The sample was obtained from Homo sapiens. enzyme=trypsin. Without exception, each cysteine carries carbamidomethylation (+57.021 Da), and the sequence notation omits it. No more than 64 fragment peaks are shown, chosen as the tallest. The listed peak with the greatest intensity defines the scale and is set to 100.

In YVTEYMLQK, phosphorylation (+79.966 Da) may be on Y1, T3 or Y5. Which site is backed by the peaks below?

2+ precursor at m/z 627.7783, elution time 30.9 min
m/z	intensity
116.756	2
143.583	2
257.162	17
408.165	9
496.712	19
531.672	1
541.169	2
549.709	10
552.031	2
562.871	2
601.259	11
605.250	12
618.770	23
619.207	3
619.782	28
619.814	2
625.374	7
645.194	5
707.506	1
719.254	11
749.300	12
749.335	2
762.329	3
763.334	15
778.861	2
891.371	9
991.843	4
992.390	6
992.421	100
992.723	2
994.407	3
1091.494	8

Answer: Y5 (YVTEY(ph)MLQK). With the modification on Y5 there is a fit to y5 at 762.329 and y6 at 891.371; with it on T3 there is not. y7^2 at 496.712, y6 at 891.371 and y7 at 992.421 will fit Y5 but will not fit Y1.

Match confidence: 0.99
Fragment ions: {"257.162": "y2-18", "496.712": "y7^2", "618.770": "p-18^2", "762.329": "y5", "891.371": "y6", "992.421": "y7", "1091.494": "y8"}